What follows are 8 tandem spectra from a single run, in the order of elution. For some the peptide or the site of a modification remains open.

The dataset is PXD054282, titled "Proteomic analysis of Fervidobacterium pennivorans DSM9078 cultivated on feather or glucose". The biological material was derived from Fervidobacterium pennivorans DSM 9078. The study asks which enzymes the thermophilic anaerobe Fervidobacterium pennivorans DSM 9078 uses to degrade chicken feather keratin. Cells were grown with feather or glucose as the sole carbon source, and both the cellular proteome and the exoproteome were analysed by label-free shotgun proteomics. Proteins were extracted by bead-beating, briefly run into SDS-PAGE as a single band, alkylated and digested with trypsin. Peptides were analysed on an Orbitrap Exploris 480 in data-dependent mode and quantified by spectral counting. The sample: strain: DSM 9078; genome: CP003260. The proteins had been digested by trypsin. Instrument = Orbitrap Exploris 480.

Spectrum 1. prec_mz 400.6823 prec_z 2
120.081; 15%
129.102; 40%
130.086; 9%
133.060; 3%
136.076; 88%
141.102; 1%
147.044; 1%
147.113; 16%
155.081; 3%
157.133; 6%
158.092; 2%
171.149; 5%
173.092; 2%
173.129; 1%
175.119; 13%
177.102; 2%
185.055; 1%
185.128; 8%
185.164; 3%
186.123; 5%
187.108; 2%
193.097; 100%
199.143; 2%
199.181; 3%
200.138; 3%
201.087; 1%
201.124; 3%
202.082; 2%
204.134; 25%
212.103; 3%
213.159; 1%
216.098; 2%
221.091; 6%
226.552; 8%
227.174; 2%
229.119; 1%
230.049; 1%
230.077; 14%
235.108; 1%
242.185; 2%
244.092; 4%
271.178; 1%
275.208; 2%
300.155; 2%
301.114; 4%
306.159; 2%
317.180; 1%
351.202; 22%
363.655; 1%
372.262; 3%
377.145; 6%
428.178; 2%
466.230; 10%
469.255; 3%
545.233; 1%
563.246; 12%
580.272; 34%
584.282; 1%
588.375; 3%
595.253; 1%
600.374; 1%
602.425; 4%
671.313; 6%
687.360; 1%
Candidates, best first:
1. GYNDFGK: 0.98
Chemical formula: C36H49N9O12 | Calculated monoisotopic mass: 799.3501 Da | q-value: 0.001 | Protein: Phospholipid-binding protein, PBP family (Ferpe_0486, H9UAT1) | Position in protein: 88-94 | Precursor neutral mass: 799.350 Da
Marked peaks:
120.081; 15% [imm F]
129.102; 40% [y1-H2O]
130.086; 9% [y1-NH3]
133.060; 3% [?]
136.076; 88% [imm Y]
141.102; 1% [?]
147.044; 1% [?]
147.113; 16% [y1]
155.081; 3% [?]
157.133; 6% [?]
158.092; 2% [?]
171.149; 5% [?]
173.092; 2% [?]
173.129; 1% [?]
175.119; 13% [?]
177.102; 2% [?]
185.055; 1% [?]
185.128; 8% [?]
185.164; 3% [?]
186.123; 5% [y2-H2O]
187.108; 2% [y2-NH3]
193.097; 100% [a2]
199.143; 2% [?]
199.181; 3% [?]
200.138; 3% [?]
201.087; 1% [?]
201.124; 3% [?]
202.082; 2% [int ND-CO]
204.134; 25% [y2]
212.103; 3% [?]
213.159; 1% [?]
216.098; 2% [?]
221.091; 6% [b2]
226.552; 8% [?]
227.174; 2% [?]
229.119; 1% [?]
230.049; 1% [?]
230.077; 14% [int ND]
235.108; 1% [?]
242.185; 2% [?]
244.092; 4% [?]
271.178; 1% [?]
275.208; 2% [?]
300.155; 2% [?]
301.114; 4% [?]
306.159; 2% [?]
317.180; 1% [?]
351.202; 22% [y3]
363.655; 1% [y6-NH3^2]
372.262; 3% [?]
377.145; 6% [int NDF]
428.178; 2% [?]
466.230; 10% [y4]
469.255; 3% [?]
545.233; 1% [?]
563.246; 12% [y5-NH3]
580.272; 34% [y5]
584.282; 1% [?]
588.375; 3% [?]
595.253; 1% [?]
600.374; 1% [?]
602.425; 4% [?]
671.313; 6% [?]
687.360; 1% [?]

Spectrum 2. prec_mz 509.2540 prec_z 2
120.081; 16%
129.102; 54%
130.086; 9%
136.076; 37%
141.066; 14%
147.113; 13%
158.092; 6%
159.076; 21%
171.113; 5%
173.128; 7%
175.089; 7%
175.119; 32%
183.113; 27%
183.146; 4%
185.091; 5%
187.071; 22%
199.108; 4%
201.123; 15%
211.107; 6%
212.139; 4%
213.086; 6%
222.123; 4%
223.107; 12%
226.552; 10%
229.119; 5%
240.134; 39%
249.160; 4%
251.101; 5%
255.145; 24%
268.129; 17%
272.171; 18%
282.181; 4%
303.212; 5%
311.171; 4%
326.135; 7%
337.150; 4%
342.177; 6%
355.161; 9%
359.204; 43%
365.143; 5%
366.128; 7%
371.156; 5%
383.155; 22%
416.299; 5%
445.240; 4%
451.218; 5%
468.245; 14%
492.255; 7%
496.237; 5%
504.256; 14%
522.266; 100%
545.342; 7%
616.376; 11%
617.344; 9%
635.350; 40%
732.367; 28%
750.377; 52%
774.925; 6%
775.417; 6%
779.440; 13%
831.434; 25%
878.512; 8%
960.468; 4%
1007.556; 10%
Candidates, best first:
1. GEVD(-h2o)IYSPR: 0.45
Precursor neutral mass: 1016.493 Da
Marked peaks:
120.081; 16% [?]
129.102; 54% [?]
130.086; 9% [?]
136.076; 37% [imm Y]
141.066; 14% [?]
147.113; 13% [?]
158.092; 6% [y1-NH3]
159.076; 21% [a2]
171.113; 5% [?]
173.128; 7% [?]
175.089; 7% [?]
175.119; 32% [y1]
183.113; 27% [int D(-h2o)I-CO]
183.146; 4% [?]
185.091; 5% [int SP]
187.071; 22% [b2]
199.108; 4% [?]
201.123; 15% [int EV-CO]
211.107; 6% [int D(-h2o)I]
212.139; 4% [?]
213.086; 6% [?]
222.123; 4% [?]
223.107; 12% [int YS-CO]
226.552; 10% [?]
229.119; 5% [int EV]
240.134; 39% [?]
249.160; 4% [?]
251.101; 5% [int YS]
255.145; 24% [y2-NH3]
268.129; 17% [b3-H2O]
272.171; 18% [y2]
282.181; 4% [?]
303.212; 5% [?]
311.171; 4% [?]
326.135; 7% [int EVD(-h2o)]
337.150; 4% [?]
342.177; 6% [y3-NH3]
355.161; 9% [a4]
359.204; 43% [y3]
365.143; 5% [b4-H2O]
366.128; 7% [?]
371.156; 5% [?]
383.155; 22% [b4]
416.299; 5% [?]
445.240; 4% [?]
451.218; 5% [?]
468.245; 14% [a5]
492.255; 7% [?]
496.237; 5% [b5]
504.256; 14% [y4-H2O]
522.266; 100% [y4]
545.342; 7% [?]
616.376; 11% [?]
617.344; 9% [y5-H2O]
635.350; 40% [y5]
732.367; 28% [y6]
750.377; 52% [?]
774.925; 6% [?]
775.417; 6% [?]
779.440; 13% [?]
831.434; 25% [y7]
878.512; 8% [?]
960.468; 4% [y8]
1007.556; 10% [?]

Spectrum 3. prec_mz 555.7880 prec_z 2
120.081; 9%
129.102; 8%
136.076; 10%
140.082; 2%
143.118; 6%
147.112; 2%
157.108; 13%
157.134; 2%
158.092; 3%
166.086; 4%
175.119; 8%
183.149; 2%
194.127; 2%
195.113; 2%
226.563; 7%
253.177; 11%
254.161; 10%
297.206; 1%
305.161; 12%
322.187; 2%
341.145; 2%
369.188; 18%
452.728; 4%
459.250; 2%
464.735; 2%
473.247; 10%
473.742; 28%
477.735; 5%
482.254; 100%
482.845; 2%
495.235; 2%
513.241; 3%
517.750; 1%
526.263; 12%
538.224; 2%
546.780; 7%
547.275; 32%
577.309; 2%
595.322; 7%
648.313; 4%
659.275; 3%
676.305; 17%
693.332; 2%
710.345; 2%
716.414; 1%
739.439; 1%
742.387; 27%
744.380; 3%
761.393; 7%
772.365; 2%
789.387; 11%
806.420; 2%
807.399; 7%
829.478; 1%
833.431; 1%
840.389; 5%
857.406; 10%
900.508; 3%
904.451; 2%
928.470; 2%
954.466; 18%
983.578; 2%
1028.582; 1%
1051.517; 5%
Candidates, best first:
1. RPDGSYIRF: 0.99
Chemical formula: C50H75N15O14 | Calculated monoisotopic mass: 1109.5618 Da | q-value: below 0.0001 | Protein: Large ribosomal subunit protein uL14 (rplN, H9UD87) | Position in protein: 71-79 | Precursor neutral mass: 1109.561 Da
Marked peaks:
120.081; 9% [imm F]
129.102; 8% [?]
136.076; 10% [imm Y]
140.082; 2% [?]
143.118; 6% [?]
147.112; 2% [?]
157.108; 13% [?]
157.134; 2% [?]
158.092; 3% [?]
166.086; 4% [y1]
175.119; 8% [?]
183.149; 2% [?]
194.127; 2% [?]
195.113; 2% [?]
226.563; 7% [?]
253.177; 11% [?]
254.161; 10% [b2]
297.206; 1% [?]
305.161; 12% [y2-NH3]
322.187; 2% [y2]
341.145; 2% [?]
369.188; 18% [b3]
452.728; 4% [?]
459.250; 2% [?]
464.735; 2% [b8-NH3^2]
473.247; 10% [b8^2]
473.742; 28% [?]
477.735; 5% [y8^2]
482.254; 100% [?]
482.845; 2% [?]
495.235; 2% [b5-H2O]
513.241; 3% [b5]
517.750; 1% [?]
526.263; 12% [?]
538.224; 2% [?]
546.780; 7% [prec-H2O^2]
547.275; 32% [prec-NH3^2]
577.309; 2% [?]
595.322; 7% [?]
648.313; 4% [a6]
659.275; 3% [b6-NH3]
676.305; 17% [b6]
693.332; 2% [?]
710.345; 2% [?]
716.414; 1% [?]
739.439; 1% [?]
742.387; 27% [y6]
744.380; 3% [?]
761.393; 7% [a7]
772.365; 2% [b7-NH3]
789.387; 11% [b7]
806.420; 2% [?]
807.399; 7% [?]
829.478; 1% [?]
833.431; 1% [?]
840.389; 5% [y7-NH3]
857.406; 10% [y7]
900.508; 3% [?]
904.451; 2% [?]
928.470; 2% [b8-NH3]
954.466; 18% [y8]
983.578; 2% [?]
1028.582; 1% [?]
1051.517; 5% [?]

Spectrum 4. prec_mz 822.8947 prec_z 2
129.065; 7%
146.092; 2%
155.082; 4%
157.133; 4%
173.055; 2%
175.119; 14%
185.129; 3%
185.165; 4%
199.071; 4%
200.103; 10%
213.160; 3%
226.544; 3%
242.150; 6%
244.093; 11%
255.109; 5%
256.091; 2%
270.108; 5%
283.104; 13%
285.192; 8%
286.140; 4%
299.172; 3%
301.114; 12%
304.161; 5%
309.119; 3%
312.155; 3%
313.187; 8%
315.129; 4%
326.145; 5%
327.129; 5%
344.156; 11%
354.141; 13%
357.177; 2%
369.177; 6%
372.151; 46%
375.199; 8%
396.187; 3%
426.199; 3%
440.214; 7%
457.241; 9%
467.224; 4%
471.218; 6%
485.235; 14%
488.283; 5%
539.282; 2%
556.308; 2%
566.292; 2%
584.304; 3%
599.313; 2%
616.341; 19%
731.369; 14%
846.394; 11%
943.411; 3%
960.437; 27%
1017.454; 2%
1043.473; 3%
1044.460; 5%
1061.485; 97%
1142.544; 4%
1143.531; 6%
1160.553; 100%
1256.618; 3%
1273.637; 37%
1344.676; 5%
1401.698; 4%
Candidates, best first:
1. GDAGAIVTNDDQLAER: 0.99
Chemical formula: C66H109N21O28 | Calculated monoisotopic mass: 1643.7751 Da | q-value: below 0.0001 | Protein: PLP-dependent enzyme possibly involved in cell wall biogenesis (Ferpe_0596, H9UB33) | Position in protein: 196-211 | Precursor neutral mass: 1643.775 Da
Marked peaks:
129.065; 7% [int AG]
146.092; 2% [?]
155.082; 4% [?]
157.133; 4% [int AI-CO]
173.055; 2% [b2]
175.119; 14% [y1]
185.129; 3% [int AI]
185.165; 4% [int IV-CO]
199.071; 4% [?]
200.103; 10% [int AGA]
213.160; 3% [int IV]
226.544; 3% [?]
242.150; 6% [int QL]
244.093; 11% [b3]
255.109; 5% [?]
256.091; 2% [?]
270.108; 5% [?]
283.104; 13% [b4-H2O]
285.192; 8% [?]
286.140; 4% [?]
299.172; 3% [?]
301.114; 12% [b4]
304.161; 5% [y2]
309.119; 3% [?]
312.155; 3% [?]
313.187; 8% [int QLA]
315.129; 4% [int DAGA]
326.145; 5% [?]
327.129; 5% [?]
344.156; 11% [a5]
354.141; 13% [b5-H2O]
357.177; 2% [int DQL]
369.177; 6% [?]
372.151; 46% [b5]
375.199; 8% [y3]
396.187; 3% [?]
426.199; 3% [?]
440.214; 7% [?]
457.241; 9% [a6]
467.224; 4% [b6-H2O]
471.218; 6% [?]
485.235; 14% [b6]
488.283; 5% [y4]
539.282; 2% [?]
556.308; 2% [a7]
566.292; 2% [b7-H2O]
584.304; 3% [b7]
599.313; 2% [y5-NH3]
616.341; 19% [y5]
731.369; 14% [y6]
846.394; 11% [y7]
943.411; 3% [y8-NH3]
960.437; 27% [y8]
1017.454; 2% [?]
1043.473; 3% [y9-H2O]
1044.460; 5% [y9-NH3]
1061.485; 97% [y9]
1142.544; 4% [y10-H2O]
1143.531; 6% [y10-NH3]
1160.553; 100% [y10]
1256.618; 3% [y11-NH3]
1273.637; 37% [y11]
1344.676; 5% [y12]
1401.698; 4% [y13]

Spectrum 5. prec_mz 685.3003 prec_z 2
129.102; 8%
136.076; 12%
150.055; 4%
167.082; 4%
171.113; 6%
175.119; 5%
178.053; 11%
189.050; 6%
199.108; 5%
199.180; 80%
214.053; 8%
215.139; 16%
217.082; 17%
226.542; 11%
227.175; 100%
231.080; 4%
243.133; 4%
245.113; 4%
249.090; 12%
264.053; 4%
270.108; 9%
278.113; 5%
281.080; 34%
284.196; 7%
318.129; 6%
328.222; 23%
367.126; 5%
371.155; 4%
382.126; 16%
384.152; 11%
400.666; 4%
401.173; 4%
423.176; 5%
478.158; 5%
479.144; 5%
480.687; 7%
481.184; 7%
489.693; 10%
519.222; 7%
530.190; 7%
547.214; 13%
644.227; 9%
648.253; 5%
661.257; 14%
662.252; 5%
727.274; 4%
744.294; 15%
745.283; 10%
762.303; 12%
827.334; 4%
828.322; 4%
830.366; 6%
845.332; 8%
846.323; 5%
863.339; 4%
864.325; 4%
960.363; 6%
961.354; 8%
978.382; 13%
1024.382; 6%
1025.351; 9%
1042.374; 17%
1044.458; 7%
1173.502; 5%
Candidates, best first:
1. ILTPGDNYNTM(ox)D: 0.55
Precursor neutral mass: 1368.586 Da
Marked peaks:
129.102; 8% [?]
136.076; 12% [imm Y]
150.055; 4% [?]
167.082; 4% [?]
171.113; 6% [int TP-CO]
175.119; 5% [?]
178.053; 11% [?]
189.050; 6% [?]
199.108; 5% [int TP]
199.180; 80% [a2]
214.053; 8% [?]
215.139; 16% [int LT]
217.082; 17% [y2-CH4SO]
226.542; 11% [?]
227.175; 100% [b2]
231.080; 4% [int TM(ox)-H2O]
243.133; 4% [?]
245.113; 4% [?]
249.090; 12% [int TM(ox)]
264.053; 4% [?]
270.108; 9% [int PGD]
278.113; 5% [int NY]
281.080; 34% [y2]
284.196; 7% [?]
318.129; 6% [y3-CH4SO]
328.222; 23% [b3]
367.126; 5% [?]
371.155; 4% [int TPGD]
382.126; 16% [y3]
384.152; 11% [int PGDN]
400.666; 4% [?]
401.173; 4% [?]
423.176; 5% [?]
478.158; 5% [y4-H2O]
479.144; 5% [y4-NH3]
480.687; 7% [?]
481.184; 7% [?]
489.693; 10% [?]
519.222; 7% [?]
530.190; 7% [?]
547.214; 13% [int PGDNY]
644.227; 9% [?]
648.253; 5% [?]
661.257; 14% [int PGDNYN]
662.252; 5% [?]
727.274; 4% [?]
744.294; 15% [?]
745.283; 10% [?]
762.303; 12% [?]
827.334; 4% [?]
828.322; 4% [?]
830.366; 6% [?]
845.332; 8% [?]
846.323; 5% [?]
863.339; 4% [?]
864.325; 4% [?]
960.363; 6% [?]
961.354; 8% [?]
978.382; 13% [y9-CH4SO]
1024.382; 6% [?]
1025.351; 9% [y9-NH3]
1042.374; 17% [y9]
1044.458; 7% [?]
1173.502; 5% [?]

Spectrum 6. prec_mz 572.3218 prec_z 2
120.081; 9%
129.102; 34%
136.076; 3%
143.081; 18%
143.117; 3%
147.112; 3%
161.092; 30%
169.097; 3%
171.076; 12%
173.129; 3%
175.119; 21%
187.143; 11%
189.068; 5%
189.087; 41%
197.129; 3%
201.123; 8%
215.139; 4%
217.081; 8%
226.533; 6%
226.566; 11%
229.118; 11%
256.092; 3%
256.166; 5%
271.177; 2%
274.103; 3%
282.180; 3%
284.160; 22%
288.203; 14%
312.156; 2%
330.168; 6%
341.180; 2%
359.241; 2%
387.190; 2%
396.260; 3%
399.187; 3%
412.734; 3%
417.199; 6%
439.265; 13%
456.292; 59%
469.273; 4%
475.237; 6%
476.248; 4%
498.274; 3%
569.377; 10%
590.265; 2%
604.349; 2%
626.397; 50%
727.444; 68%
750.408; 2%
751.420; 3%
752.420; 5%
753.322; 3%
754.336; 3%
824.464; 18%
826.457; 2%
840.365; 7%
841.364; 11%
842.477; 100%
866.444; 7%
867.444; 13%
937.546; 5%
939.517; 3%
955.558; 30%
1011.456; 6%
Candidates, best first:
1. STIDTGLPAIR: 0.50
2. STIDTGLPALR: 0.50
I/L variants: identical fragment masses.
Precursor neutral mass: 1142.629 Da
Marked peaks, assuming the first:
120.081; 9% [?]
129.102; 34% [?]
136.076; 3% [?]
143.081; 18% [?]
143.117; 3% [?]
147.112; 3% [?]
161.092; 30% [a2]
169.097; 3% [int PA]
171.076; 12% [b2-H2O]
173.129; 3% [?]
175.119; 21% [y1]
187.143; 11% [int TI-CO]
189.068; 5% [?]
189.087; 41% [b2]
197.129; 3% [int TI-H2O]
201.123; 8% [int ID-CO]
215.139; 4% [int TI]
217.081; 8% [int DT]
226.533; 6% [?]
226.566; 11% [?]
229.118; 11% [int ID]
256.092; 3% [int DTG-H2O]
256.166; 5% [?]
271.177; 2% [y2-NH3]
274.103; 3% [int DTG]
282.180; 3% [int LPA]
284.160; 22% [b3-H2O]
288.203; 14% [y2]
312.156; 2% [int TID-H2O]
330.168; 6% [int TID]
341.180; 2% [?]
359.241; 2% [y3]
387.190; 2% [int IDTG]
396.260; 3% [?]
399.187; 3% [b4-H2O]
412.734; 3% [y8-H2O^2]
417.199; 6% [b4]
439.265; 13% [y4-NH3]
456.292; 59% [y4]
469.273; 4% [y9-H2O^2]
475.237; 6% [?]
476.248; 4% [?]
498.274; 3% [?]
569.377; 10% [y5]
590.265; 2% [?]
604.349; 2% [?]
626.397; 50% [y6]
727.444; 68% [y7]
750.408; 2% [?]
751.420; 3% [?]
752.420; 5% [?]
753.322; 3% [?]
754.336; 3% [?]
824.464; 18% [y8-H2O]
826.457; 2% [?]
840.365; 7% [?]
841.364; 11% [?]
842.477; 100% [y8]
866.444; 7% [?]
867.444; 13% [?]
937.546; 5% [y9-H2O]
939.517; 3% [?]
955.558; 30% [y9]
1011.456; 6% [?]

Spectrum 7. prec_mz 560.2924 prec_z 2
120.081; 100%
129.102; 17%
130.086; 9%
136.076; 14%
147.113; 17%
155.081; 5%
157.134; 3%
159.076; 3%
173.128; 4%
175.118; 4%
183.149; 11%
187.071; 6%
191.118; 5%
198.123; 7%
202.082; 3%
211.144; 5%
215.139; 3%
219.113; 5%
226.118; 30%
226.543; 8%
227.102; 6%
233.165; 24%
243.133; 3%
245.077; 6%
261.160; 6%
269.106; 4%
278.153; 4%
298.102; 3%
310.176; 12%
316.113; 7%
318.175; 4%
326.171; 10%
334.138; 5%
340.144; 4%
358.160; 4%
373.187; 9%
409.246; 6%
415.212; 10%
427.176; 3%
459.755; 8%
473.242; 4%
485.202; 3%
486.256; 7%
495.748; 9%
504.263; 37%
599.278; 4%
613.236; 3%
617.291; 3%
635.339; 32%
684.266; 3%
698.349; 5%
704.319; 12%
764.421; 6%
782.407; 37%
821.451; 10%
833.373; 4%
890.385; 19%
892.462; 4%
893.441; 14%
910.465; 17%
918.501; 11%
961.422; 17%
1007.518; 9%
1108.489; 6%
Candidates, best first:
1. SNPGFESLLR: 0.35
Precursor neutral mass: 1118.570 Da
Marked peaks:
120.081; 100% [imm F]
129.102; 17% [?]
130.086; 9% [?]
136.076; 14% [?]
147.113; 17% [?]
155.081; 5% [?]
157.134; 3% [?]
159.076; 3% [?]
173.128; 4% [?]
175.118; 4% [y1]
183.149; 11% [?]
187.071; 6% [?]
191.118; 5% [?]
198.123; 7% [?]
202.082; 3% [b2]
211.144; 5% [?]
215.139; 3% [?]
219.113; 5% [?]
226.118; 30% [?]
226.543; 8% [?]
227.102; 6% [?]
233.165; 24% [?]
243.133; 3% [?]
245.077; 6% [?]
261.160; 6% [?]
269.106; 4% [?]
278.153; 4% [?]
298.102; 3% [?]
310.176; 12% [?]
316.113; 7% [?]
318.175; 4% [?]
326.171; 10% [?]
334.138; 5% [int GFE]
340.144; 4% [?]
358.160; 4% [?]
373.187; 9% [?]
409.246; 6% [?]
415.212; 10% [?]
427.176; 3% [?]
459.755; 8% [y8^2]
473.242; 4% [?]
485.202; 3% [?]
486.256; 7% [?]
495.748; 9% [?]
504.263; 37% [?]
599.278; 4% [?]
613.236; 3% [?]
617.291; 3% [?]
635.339; 32% [?]
684.266; 3% [?]
698.349; 5% [?]
704.319; 12% [?]
764.421; 6% [y6]
782.407; 37% [?]
821.451; 10% [y7]
833.373; 4% [?]
890.385; 19% [?]
892.462; 4% [?]
893.441; 14% [?]
910.465; 17% [?]
918.501; 11% [y8]
961.422; 17% [?]
1007.518; 9% [?]
1108.489; 6% [?]

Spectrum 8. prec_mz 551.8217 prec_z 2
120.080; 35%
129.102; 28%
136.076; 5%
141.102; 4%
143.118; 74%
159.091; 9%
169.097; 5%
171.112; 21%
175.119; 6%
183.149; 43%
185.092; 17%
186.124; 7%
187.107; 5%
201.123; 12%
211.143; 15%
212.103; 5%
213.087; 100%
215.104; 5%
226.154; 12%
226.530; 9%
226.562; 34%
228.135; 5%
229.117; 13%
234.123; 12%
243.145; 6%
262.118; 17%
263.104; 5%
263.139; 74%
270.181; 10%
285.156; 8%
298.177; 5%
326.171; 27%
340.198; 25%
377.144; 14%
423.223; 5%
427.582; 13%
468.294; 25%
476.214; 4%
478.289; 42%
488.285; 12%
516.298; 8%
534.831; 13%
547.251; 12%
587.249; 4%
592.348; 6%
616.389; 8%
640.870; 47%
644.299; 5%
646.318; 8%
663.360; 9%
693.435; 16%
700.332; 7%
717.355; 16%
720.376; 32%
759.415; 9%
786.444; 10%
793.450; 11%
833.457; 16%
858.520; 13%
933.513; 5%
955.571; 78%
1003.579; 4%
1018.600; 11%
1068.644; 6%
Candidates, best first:
1. VGIIGFGNIGR: 0.85
Chemical formula: C50H83N15O13 | Calculated monoisotopic mass: 1101.6295 Da | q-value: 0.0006 | Protein: Phosphoglycerate dehydrogenase-like oxidoreductase (Ferpe_0341, H9UAD9) | Position in protein: 142-152 | Precursor neutral mass: 1101.629 Da
Marked peaks:
120.080; 35% [imm F]
129.102; 28% [a2]
136.076; 5% [?]
141.102; 4% [?]
143.118; 74% [?]
159.091; 9% [?]
169.097; 5% [?]
171.112; 21% [?]
175.119; 6% [y1]
183.149; 43% [?]
185.092; 17% [?]
186.124; 7% [?]
187.107; 5% [?]
201.123; 12% [?]
211.143; 15% [?]
212.103; 5% [?]
213.087; 100% [?]
215.104; 5% [?]
226.154; 12% [?]
226.530; 9% [?]
226.562; 34% [?]
228.135; 5% [?]
229.117; 13% [?]
234.123; 12% [?]
243.145; 6% [?]
262.118; 17% [?]
263.104; 5% [?]
263.139; 74% [?]
270.181; 10% [b3]
285.156; 8% [?]
298.177; 5% [?]
326.171; 27% [?]
340.198; 25% [?]
377.144; 14% [?]
423.223; 5% [?]
427.582; 13% [?]
468.294; 25% [?]
476.214; 4% [?]
478.289; 42% [?]
488.285; 12% [?]
516.298; 8% [y5]
534.831; 13% [?]
547.251; 12% [?]
587.249; 4% [?]
592.348; 6% [?]
616.389; 8% [?]
640.870; 47% [?]
644.299; 5% [?]
646.318; 8% [y6-NH3]
663.360; 9% [y6]
693.435; 16% [?]
700.332; 7% [?]
717.355; 16% [?]
720.376; 32% [y7]
759.415; 9% [?]
786.444; 10% [?]
793.450; 11% [?]
833.457; 16% [y8]
858.520; 13% [?]
933.513; 5% [?]
955.571; 78% [?]
1003.579; 4% [y10]
1018.600; 11% [?]
1068.644; 6% [?]